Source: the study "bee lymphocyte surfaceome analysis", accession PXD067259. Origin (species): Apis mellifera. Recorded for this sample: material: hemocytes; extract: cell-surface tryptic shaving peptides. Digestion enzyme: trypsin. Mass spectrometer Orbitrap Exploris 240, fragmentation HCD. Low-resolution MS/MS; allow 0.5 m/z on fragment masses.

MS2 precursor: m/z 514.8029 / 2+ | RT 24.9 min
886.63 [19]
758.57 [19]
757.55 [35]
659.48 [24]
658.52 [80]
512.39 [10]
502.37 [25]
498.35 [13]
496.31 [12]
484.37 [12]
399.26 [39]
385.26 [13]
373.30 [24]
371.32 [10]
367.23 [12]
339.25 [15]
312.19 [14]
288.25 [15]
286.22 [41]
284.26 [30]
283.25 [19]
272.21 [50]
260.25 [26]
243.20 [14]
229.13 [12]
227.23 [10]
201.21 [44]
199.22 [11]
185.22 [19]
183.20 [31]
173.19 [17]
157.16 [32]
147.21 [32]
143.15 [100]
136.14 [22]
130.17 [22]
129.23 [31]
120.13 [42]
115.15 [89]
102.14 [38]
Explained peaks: b2 143.15, a2 115.15, y6 658.52, b3 272.21, y7 757.55, y1 147.21, y1-H2O 129.23, y2 260.25, y4 502.37, y3 373.30, y6 isotope 659.48, y8 886.63, y7 isotope 758.57, y2-NH3 243.20, y4-H2O 484.37, b4 371.32
Top hit: AAEVGVELIK
Est. probability: 0.99
Modifications: none | Chemical formula: C46H81N11O15 | Mass error: -0.1 ppm | Matched intensity: 53% | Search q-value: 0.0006 | Specificity: one end was not made by the enzyme | Residues whose order the peaks leave open: G5-V6